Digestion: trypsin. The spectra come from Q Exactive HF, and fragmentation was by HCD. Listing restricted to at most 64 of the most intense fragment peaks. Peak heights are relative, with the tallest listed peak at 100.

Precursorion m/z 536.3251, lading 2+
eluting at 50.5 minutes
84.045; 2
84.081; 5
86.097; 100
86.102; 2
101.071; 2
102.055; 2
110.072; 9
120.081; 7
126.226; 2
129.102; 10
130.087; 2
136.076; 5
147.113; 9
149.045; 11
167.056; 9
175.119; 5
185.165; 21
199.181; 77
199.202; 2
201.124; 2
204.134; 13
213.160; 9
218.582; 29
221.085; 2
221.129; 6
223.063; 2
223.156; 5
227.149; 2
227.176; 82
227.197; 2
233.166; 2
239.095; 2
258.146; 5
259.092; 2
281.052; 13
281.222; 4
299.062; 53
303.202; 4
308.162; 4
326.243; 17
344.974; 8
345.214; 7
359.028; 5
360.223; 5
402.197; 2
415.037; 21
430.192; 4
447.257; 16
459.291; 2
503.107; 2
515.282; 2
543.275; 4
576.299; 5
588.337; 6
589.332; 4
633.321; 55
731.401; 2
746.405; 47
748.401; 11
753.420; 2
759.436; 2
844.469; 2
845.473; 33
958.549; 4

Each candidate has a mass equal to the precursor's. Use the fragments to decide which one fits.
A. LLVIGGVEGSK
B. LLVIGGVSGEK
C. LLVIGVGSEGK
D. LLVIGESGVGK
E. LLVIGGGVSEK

LLVIGESGVGK, candidate D. Matched b and y ions: 8 for A, 8 for B, 9 for C, 12 for D and 8 for E.

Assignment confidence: almost certain
Ions assigned: 84.045: imm. E-18; 84.081: imm. K-17; 86.097: imm. L/I; 102.055: imm. E; 129.102: y(1)-18; 130.087: y(1)-17; 147.113: y(1); 185.165: int LV-28; 199.181: a(2); 204.134: y(2); 213.160: int LV; 227.176: b(2); 303.202: y(3); 308.162: y(7)-18(2+); 326.243: b(3); 360.223: y(4); 447.257: y(5); 576.299: y(6); 633.321: y(7); 746.405: y(8); 845.473: y(9); 958.549: y(10)